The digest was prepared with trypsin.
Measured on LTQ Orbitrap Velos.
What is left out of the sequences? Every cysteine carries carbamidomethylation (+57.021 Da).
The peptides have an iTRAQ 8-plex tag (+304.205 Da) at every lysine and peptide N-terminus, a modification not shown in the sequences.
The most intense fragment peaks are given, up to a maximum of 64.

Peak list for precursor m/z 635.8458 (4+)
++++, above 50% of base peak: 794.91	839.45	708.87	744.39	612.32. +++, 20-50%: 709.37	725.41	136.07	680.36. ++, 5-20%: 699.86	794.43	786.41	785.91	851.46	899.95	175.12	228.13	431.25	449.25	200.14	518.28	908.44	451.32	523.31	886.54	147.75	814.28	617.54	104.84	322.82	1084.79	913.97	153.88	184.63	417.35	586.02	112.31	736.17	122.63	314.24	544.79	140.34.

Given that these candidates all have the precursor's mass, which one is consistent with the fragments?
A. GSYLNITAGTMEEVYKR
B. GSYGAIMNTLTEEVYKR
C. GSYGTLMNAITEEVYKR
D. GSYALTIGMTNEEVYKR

A = GSYLNITAGTMEEVYKR. A count of matched b and y ions gives 9 for A, 2 for B, 2 for C and 2 for D.

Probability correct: 0.99
Peak annotations: 136.07 = immonium Y; 175.12 = y1+; 200.14 = int(LN-CO); 228.13 = int(LN); 431.25 = b2-H2O+; 612.32 = b3+; 680.36 = y8++; 699.86 = y9-H2O++; 708.87 = y9++; 725.41 = b4+; 744.39 = y10++; 785.91 = y11-H2O++; 786.41 = y11-NH3++; 794.91 = y11++; 839.45 = b5+; 851.46 = y12++